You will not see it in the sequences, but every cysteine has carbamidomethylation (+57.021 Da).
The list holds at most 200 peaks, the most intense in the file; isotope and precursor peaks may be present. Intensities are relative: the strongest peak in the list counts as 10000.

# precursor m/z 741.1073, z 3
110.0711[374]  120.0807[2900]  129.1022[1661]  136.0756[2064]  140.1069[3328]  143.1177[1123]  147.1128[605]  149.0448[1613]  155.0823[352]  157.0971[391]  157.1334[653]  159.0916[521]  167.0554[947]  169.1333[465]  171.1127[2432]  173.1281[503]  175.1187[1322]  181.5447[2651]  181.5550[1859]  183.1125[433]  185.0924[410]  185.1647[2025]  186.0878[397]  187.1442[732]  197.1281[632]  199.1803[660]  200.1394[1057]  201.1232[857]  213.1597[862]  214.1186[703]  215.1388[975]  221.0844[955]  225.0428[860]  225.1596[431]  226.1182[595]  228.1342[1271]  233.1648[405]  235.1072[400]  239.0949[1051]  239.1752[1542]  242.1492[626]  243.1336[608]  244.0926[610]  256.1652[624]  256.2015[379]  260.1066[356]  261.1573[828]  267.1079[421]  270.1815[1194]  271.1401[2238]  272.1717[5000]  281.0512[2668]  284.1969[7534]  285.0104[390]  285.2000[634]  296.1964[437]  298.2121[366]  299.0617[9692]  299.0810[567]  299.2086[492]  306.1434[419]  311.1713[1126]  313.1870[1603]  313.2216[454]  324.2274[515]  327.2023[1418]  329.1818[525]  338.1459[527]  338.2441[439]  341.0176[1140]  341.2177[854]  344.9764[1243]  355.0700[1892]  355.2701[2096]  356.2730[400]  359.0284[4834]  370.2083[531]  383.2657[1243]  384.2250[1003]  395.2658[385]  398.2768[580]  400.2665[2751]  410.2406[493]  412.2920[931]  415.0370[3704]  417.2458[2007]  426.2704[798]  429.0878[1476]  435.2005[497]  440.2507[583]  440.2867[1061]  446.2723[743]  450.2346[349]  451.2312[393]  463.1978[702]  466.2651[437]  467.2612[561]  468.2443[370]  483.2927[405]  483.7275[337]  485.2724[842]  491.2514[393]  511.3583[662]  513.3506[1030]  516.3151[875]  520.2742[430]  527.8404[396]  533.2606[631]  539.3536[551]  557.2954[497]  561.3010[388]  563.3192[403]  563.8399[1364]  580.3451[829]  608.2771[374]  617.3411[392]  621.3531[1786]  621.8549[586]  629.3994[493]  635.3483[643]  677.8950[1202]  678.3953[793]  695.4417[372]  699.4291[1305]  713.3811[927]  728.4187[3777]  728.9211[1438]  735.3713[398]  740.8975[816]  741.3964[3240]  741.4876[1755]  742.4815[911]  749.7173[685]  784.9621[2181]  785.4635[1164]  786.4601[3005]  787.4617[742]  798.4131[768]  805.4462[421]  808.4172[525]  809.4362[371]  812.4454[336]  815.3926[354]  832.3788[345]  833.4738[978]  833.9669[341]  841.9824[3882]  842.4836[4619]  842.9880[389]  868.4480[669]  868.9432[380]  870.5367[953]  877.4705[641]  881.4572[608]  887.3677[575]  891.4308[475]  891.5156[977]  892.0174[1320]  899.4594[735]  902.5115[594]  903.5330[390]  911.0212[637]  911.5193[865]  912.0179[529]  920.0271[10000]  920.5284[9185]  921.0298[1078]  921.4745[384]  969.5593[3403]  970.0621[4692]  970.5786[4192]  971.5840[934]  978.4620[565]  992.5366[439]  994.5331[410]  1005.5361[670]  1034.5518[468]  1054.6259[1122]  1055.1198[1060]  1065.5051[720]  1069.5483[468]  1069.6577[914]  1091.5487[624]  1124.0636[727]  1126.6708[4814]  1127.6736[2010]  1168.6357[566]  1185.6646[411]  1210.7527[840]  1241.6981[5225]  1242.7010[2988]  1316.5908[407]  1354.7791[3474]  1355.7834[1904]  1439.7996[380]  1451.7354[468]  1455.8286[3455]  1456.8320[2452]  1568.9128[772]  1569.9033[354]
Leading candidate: LGLVGVNLTLDGVK[+56.0262]SWLKPR, probability 85%; alternatively another sequence or form, probability 15%
Elemental formula: C103H173N27O27; Theoretical neutral mass: 2220.2994 Da; Backbone bonds with an ion: 18 of 19; Protein: ATP-citrate synthase (ACLY, P53396); Residues: 69-88; Neutral mass: 2220.300 Da
Assignments:
m/z 129.1022: internal-VG-CO
m/z 143.1177: a2
m/z 157.0971: internal-VG
m/z 159.0916: Imm-W
m/z 171.1127: b2
m/z 175.1187: y1
m/z 185.1647: internal-LV-CO
m/z 187.1442: internal-LT-CO
m/z 197.1281: internal-LT-H2O
m/z 200.1394: internal-NL-CO
m/z 213.1597: internal-LV
m/z 214.1186: internal-VN
m/z 215.1388: internal-LT
m/z 228.1342: internal-NL
m/z 256.1652: internal-VGV
m/z 256.2015: a3
m/z 270.1815: internal-GLV
m/z 271.1401: internal-GVN
m/z 272.1717: y2
m/z 284.1969: b3
m/z 285.2000: b3 iso1
m/z 311.1713: internal-NLT-H2O
m/z 327.2023: internal-VNL
m/z 329.1818: internal-NLT
m/z 341.2177: internal-GVK[+56.0262]
m/z 355.2701: a4
m/z 356.2730: a4 iso1
m/z 370.2083: internal-VGVN
m/z 383.2657: b4
m/z 384.2250: internal-GVNL
m/z 400.2665: y3
m/z 412.2920: a5
m/z 440.2867: b5
m/z 511.3583: a6
m/z 513.3506: y4
m/z 539.3536: b6
m/z 563.8399: y9(2+)
m/z 621.3531: y10(2+)
m/z 621.8549: y10(2+) iso1
m/z 677.8950: y11(2+)
m/z 678.3953: y11(2+) iso1
m/z 699.4291: y5
m/z 728.4187: y12(2+)
m/z 728.9211: y12(2+) iso1
m/z 784.9621: y13(2+)
m/z 785.4635: y13(2+) iso1
m/z 786.4601: y6
m/z 787.4617: y6 iso1
m/z 833.4738: y14-NH3(2+)
m/z 841.9824: y14(2+)
m/z 842.4836: y14(2+) iso1
m/z 842.9880: y14(2+) iso2
m/z 891.5156: y15(2+)
m/z 892.0174: y15(2+) iso1
m/z 911.0212: y16-H2O(2+)
m/z 911.5193: b17(2+)
m/z 912.0179: b17(2+) iso1
m/z 920.0271: y16(2+)
m/z 920.5284: y16(2+) iso1
m/z 921.0298: y16(2+) iso2
m/z 969.5593: y17(2+)
m/z 970.0621: y17(2+) iso1
m/z 970.5786: y7
m/z 971.5840: y7 iso1
m/z 1069.6577: y8
m/z 1126.6708: y9
m/z 1127.6736: y9 iso1
m/z 1241.6981: y10
m/z 1242.7010: y10 iso1
m/z 1354.7791: y11
m/z 1355.7834: y11 iso1
m/z 1455.8286: y12
m/z 1456.8320: y12 iso1
m/z 1568.9128: y13
m/z 1569.9033: y13 iso1

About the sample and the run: Species in the dataset: Escherichia coli and Homo sapiens. Digestion enzyme: trypsin. The peptide ions were fragmented by HCD; the mass spectrometer was Orbitrap Eclipse.